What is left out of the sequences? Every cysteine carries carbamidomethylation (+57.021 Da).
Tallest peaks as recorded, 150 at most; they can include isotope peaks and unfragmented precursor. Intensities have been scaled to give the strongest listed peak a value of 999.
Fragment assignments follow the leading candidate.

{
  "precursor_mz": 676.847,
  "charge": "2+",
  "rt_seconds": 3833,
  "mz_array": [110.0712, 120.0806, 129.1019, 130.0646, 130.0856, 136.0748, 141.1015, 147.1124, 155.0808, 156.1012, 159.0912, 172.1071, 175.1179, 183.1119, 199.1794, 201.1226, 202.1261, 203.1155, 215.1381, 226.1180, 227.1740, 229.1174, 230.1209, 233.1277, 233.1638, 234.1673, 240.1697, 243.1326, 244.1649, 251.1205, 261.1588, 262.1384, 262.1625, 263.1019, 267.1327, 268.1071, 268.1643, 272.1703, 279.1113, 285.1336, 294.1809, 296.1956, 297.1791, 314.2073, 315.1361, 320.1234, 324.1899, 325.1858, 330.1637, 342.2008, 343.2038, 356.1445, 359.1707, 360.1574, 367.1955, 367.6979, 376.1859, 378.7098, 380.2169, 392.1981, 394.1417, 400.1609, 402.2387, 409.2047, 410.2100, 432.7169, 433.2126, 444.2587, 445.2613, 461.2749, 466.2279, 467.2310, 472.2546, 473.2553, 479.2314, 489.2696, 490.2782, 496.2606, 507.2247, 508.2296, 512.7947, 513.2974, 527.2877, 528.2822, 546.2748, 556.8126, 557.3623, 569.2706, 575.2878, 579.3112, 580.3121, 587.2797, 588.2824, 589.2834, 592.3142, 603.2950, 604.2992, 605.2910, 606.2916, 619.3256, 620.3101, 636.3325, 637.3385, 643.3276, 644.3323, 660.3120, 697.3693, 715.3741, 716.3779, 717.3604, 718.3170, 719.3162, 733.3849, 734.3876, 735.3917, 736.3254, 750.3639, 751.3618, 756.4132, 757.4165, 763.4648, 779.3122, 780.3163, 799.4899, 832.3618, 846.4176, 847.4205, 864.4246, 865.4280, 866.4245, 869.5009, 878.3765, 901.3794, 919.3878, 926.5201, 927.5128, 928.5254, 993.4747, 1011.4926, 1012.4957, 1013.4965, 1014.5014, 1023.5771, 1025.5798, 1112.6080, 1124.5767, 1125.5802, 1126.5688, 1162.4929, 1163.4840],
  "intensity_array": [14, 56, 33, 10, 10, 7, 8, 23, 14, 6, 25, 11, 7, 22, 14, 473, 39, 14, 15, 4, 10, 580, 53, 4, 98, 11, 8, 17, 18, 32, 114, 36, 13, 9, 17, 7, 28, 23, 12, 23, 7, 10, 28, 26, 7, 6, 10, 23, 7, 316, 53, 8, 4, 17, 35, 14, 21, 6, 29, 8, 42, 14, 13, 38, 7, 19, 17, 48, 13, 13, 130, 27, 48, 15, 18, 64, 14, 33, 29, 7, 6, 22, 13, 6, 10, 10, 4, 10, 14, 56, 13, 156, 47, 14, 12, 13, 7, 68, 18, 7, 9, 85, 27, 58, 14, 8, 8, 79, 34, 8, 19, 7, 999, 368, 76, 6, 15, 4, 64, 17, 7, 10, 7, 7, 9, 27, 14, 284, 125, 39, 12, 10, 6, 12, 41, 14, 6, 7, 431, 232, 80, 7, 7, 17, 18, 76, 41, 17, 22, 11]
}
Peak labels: {"147.1124": "y1+ +K", "262.1384": "y2+ +D", "409.2047": "y3+ +F", "466.2279": "y4+ +G", "579.3112": "y5+ +L", "636.3325": "y6+ +G", "733.3849": "y7+ +P", "367.1955": "y7++", "864.4246": "y8+ +M", "432.7169": "y8++", "1011.4926": "y9+ +F", "1124.5767": "y10+ +I", "229.1174": "b2+ +DL", "342.2008": "b3+ +I", "489.2696": "b4+ +F", "620.3101": "b5+ +M", "717.3604": "b6+ +P", "129.1019": "y1-H2O+", "130.0856": "y1-NH3+", "715.3741": "y7-H2O+", "846.4176": "y8-H2O+", "993.4747": "y9-H2O+", "324.1899": "b3-H2O+", "201.1226": "a2+", "314.2073": "a3+", "461.2749": "a4+", "592.3142": "a5+", "155.0808": "int PG", "199.1794": "int LI-CO", "227.1740": "int LI", "233.1638": "int IF-CO", "261.1588": "int IF", "263.1019": "int FD", "268.1643": "int PGL", "320.1234": "int GFD", "325.1858": "int PGLG", "392.1981": "int IFM", "472.2546": "int PGLGF", "587.2797": "int PGLGFD", "120.0806": "F immonium", "202.1261": "a2+ iso1", "230.1209": "b2+ iso1", "234.1673": "int IF-CO iso1", "262.1625": "int IF iso1", "343.2038": "b3+ iso1", "367.6979": "y7++ iso1", "410.2100": "y3+ iso1", "467.2310": "y4+ iso1", "473.2553": "int PGLGF iso1", "580.3121": "y5+ iso1", "588.2824": "int PGLGFD iso1", "589.2834": "int PGLGFD iso2", "637.3385": "y6+ iso1", "716.3779": "y7-H2O+ iso1", "734.3876": "y7+ iso1", "735.3917": "y7+ iso2", "847.4205": "y8-H2O+ iso1", "865.4280": "y8+ iso1", "866.4245": "y8+ iso2", "1012.4957": "y9+ iso1", "1013.4965": "y9+ iso2", "1014.5014": "y9+ iso3", "1125.5802": "y10+ iso1"}
Interpretation: DLIFMPGLGFDK [0.99]
Cleavages seen: 10 of 11

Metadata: The sample under study is from Homo sapiens. The fragmentation method was HCD.